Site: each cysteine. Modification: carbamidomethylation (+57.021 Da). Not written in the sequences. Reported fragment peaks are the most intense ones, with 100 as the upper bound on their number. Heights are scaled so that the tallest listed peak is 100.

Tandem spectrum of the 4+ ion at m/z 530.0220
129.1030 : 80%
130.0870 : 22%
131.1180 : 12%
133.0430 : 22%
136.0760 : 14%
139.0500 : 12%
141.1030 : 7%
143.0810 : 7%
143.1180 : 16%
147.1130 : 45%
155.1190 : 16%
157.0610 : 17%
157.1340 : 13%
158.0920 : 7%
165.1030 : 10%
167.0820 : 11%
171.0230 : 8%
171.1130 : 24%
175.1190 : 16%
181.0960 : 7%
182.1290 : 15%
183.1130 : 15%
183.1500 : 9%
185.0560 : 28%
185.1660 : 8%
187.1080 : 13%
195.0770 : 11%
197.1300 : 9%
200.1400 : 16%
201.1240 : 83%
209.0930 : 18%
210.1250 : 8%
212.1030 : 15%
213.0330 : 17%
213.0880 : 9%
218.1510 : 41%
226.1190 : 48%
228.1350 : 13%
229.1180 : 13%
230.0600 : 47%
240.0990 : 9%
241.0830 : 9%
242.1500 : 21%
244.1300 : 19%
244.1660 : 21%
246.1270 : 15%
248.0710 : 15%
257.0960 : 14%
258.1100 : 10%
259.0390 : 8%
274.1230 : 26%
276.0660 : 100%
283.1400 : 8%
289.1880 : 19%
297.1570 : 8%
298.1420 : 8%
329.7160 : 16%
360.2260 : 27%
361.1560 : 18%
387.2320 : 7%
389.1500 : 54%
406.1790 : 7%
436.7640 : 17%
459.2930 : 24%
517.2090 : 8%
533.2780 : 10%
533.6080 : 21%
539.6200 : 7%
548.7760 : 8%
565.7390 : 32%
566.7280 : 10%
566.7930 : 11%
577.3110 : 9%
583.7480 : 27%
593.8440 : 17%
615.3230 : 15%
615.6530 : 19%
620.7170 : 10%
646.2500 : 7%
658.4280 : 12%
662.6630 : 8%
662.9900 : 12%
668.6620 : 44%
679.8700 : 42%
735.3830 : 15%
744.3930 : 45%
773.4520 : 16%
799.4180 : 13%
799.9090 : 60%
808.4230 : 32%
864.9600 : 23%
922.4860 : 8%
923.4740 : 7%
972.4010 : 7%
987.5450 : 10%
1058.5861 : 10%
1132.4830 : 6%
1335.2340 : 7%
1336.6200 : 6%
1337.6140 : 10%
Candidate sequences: {"ICDIQEGDKADVDKAVAAAK": "99%"}
Chemical formula: C88H149N25O33S; Calculated monoisotopic mass: 2116.0470 Da; Precursor mass error: +5.6 ppm; Cleavages seen: 17 of 19; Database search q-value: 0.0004; Organism: Mytilus galloprovincialis; Residues whose order the peaks leave open: G7-D8, K14-A15
Assigned peaks:
147.1130  y1 +K
218.1510  y2 +A
289.1880  y3 +A
360.2260  y4 +A
459.2930  y5 +V
658.4280  y7 +KA
329.7160  y7++
773.4520  y8 +D
387.2320  y8++
436.7640  y9++ +V
987.5450  y10 +D
1058.5861  y11 +A
593.8440  y12++ +K
679.8700  y14++ +GD
744.3930  y15++ +E
808.4230  y16++ +Q
864.9600  y17++ +I
922.4860  y18++ +D
615.3230  y18+++
668.6620  y19+++ +C
274.1230  b2 +IC
389.1500  b3 +D
129.1030  y1-H2O
130.0870  y1-NH3
200.1400  y2-H2O
201.1240  y2-NH3
735.3830  y15-H2O++
799.4180  y16-H2O++
799.9090  y16-NH3++
246.1270  a2
361.1560  a3
143.0810  int AA
143.1180  int AV-CO
171.1130  int AV
229.1180  int DI
240.0990  int QE-H2O
242.1500  int IQ
244.1300  int DK
248.0710  int CD-CO
258.1100  int QE
276.0660  int CD
517.2090  int CDIQ
133.0430  immonium C(cam)
615.6530  y18+++ iso1

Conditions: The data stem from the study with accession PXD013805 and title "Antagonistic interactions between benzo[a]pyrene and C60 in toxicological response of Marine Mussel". The sample is from Mytilus galloprovincialis. Sample details: material: digestive gland. Proteins were digested with trypsin. The mass spectrometer used for acquisition was LTQ Orbitrap Velos.